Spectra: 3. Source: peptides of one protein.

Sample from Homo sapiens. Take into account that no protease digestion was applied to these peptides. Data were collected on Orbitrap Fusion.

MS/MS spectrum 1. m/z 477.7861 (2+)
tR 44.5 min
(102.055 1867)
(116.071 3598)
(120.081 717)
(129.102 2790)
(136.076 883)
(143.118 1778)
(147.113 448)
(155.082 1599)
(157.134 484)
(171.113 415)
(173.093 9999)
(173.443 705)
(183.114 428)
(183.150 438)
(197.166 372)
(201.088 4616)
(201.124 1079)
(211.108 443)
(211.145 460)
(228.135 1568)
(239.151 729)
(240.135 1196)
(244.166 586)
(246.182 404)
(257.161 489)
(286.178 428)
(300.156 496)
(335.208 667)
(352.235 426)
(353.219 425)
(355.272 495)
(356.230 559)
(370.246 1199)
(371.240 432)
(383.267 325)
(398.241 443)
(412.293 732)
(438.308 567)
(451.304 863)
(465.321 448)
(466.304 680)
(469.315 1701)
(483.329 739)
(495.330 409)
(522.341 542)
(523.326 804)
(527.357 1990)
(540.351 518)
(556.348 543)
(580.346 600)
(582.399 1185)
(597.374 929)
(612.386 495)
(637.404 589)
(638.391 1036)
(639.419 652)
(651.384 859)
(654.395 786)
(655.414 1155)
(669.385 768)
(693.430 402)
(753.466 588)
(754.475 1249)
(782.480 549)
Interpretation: AEVQKLLGP, probability 99%
Annotated peaks: y1 (116.071), y2 (173.093), y3 (286.178), y5 (527.357), y6 (655.414), b2 (201.088), b3 (300.156), b7 (782.480), y2-H2O (155.082), y6-NH3 (638.391), b6-H2O (651.384), int(LG-CO) (143.118), int(LG) (171.113), int(VQ) (228.135), int(QK) (257.161), int(KLL) (355.272), int(VQK) (356.230), int(QKL) (370.246), int(KLLG) (412.293), int(VQKL) (469.315), int(QKLL) (483.329), imm. E (102.055)

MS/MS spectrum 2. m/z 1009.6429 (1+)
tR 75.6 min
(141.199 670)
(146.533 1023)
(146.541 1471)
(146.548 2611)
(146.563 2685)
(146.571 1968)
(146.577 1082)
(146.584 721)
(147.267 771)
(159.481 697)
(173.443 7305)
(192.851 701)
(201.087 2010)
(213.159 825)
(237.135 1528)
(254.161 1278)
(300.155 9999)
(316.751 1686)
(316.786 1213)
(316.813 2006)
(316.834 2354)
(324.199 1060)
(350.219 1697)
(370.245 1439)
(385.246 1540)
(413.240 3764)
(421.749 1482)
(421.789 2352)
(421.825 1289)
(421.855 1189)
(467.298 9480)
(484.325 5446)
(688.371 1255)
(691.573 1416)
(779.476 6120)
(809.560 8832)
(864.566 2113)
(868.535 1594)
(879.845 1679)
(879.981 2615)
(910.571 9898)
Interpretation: AEVLLPRLV, probability 99%
Annotated peaks: y4 (484.325), y7 (809.560), b2 (201.087), b3 (300.155), b4 (413.240), b7 (779.476), y2-H2O (213.159), y4-NH3 (467.298), a4 (385.246), int(PR) (254.161)

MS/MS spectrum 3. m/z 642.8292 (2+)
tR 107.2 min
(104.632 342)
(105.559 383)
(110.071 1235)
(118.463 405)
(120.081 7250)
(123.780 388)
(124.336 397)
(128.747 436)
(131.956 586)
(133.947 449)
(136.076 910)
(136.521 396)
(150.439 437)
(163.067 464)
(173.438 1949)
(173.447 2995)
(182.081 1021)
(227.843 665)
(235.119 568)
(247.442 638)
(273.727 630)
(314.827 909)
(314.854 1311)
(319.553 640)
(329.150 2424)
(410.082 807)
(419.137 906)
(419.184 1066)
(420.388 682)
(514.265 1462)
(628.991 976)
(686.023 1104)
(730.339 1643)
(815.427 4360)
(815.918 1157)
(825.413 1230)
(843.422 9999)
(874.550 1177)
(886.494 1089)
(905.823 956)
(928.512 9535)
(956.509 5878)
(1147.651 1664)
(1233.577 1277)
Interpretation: REIDESLIFY, probability 99%
Annotated peaks: y1 (182.081), y2 (329.150), b4 (514.265), b6 (730.339), b7 (843.422), b8 (956.509), b7-H2O (825.413), a7 (815.427), a8 (928.512), imm. F (120.081), imm. Y (136.076)

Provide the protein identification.
Mesothelin (MSLN, Q13421).

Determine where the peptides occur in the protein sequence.
AEVLLPRLV (201-209), REIDESLIFY (309-318), AEVQKLLGP (545-553).

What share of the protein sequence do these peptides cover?
28 of 630 residues, which is 4%.